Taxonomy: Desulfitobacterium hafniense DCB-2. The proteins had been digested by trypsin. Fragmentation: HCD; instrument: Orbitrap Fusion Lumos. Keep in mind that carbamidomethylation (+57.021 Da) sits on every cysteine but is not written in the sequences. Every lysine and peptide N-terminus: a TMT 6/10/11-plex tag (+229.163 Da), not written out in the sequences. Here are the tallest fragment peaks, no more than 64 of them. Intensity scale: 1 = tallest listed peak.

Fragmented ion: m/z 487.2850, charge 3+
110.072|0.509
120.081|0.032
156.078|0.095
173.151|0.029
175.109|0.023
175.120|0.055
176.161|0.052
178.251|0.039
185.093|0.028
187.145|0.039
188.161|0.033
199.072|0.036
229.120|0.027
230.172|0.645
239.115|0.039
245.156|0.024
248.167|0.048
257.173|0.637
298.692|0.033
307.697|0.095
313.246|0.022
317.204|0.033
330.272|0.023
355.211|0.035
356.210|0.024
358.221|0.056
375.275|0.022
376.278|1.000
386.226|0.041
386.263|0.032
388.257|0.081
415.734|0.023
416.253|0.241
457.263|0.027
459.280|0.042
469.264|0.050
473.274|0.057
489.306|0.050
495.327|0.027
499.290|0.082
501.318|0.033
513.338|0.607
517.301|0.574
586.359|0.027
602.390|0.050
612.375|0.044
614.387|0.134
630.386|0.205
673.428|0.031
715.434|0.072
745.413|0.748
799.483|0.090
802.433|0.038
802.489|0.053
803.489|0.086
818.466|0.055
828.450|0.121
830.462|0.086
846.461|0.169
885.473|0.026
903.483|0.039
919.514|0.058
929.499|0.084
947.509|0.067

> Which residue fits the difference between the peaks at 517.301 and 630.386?
Subtraction gives 113.085, which matches the residue mass of leucine or isoleucine (L/I) (113.084).

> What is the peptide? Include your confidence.
WTIDTTHK (confidence 99%)

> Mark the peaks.
376.278 is y1, 745.413 is b4, 230.172 is intact tag, 257.173 is y2²⁺, 513.338 is y2, 517.301 is b2, 110.072 is imm(H), 416.253 is b1, 630.386 is b3, 846.461 is b5, 614.387 is y3, 828.450 is b5-H2O, 307.697 is y3²⁺, 830.462 is y5, 929.499 is b6-H2O, 499.290 is b2-H2O, 388.257 is a1, 715.434 is y4, 947.509 is b6, 919.514 is a6, 358.221 is y4²⁺, 818.466 is a5, 489.306 is a2, 602.390 is a3, 612.375 is b3-H2O, 239.115 is int(TH), 298.692 is y3-H2O²⁺, 229.120 is int(ID), 495.327 is y2-H2O, 415.734 is y5²⁺

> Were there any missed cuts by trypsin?
None present.

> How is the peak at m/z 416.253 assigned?
The ion b1 gives the peak at m/z 416.253; it corresponds to the first residue (W), charge 1+.

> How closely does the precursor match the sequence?
The calculated m/z is 487.2818, so the error is +6.5 ppm.

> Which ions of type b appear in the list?
b1, b2, b3, b4, b5 and b6.